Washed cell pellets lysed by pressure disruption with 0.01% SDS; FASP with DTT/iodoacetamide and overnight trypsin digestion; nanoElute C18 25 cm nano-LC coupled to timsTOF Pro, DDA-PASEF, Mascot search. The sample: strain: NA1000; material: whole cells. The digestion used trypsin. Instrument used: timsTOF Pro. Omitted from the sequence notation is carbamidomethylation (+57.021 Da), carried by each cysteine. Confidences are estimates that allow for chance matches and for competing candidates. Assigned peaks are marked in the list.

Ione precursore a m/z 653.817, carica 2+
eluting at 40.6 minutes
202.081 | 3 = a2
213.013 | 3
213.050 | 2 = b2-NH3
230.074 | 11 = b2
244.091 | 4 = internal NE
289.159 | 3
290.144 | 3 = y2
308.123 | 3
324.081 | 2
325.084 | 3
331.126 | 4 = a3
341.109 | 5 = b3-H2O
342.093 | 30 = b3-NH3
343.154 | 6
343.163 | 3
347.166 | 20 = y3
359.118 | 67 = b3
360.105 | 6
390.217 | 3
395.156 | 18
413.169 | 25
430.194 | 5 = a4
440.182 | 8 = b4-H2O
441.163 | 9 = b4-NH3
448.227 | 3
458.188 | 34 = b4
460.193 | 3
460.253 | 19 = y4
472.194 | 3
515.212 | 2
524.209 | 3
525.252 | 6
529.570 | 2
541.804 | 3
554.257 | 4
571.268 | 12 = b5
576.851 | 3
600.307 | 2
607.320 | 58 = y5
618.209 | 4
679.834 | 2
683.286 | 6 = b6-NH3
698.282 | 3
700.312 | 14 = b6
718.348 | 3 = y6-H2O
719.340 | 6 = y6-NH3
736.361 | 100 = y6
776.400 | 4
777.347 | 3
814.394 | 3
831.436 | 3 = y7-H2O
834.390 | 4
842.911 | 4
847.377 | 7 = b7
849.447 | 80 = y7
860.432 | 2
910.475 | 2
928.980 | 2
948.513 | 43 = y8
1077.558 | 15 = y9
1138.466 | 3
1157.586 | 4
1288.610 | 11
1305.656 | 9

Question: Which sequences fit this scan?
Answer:
1. DNEVLEFIGDR	99%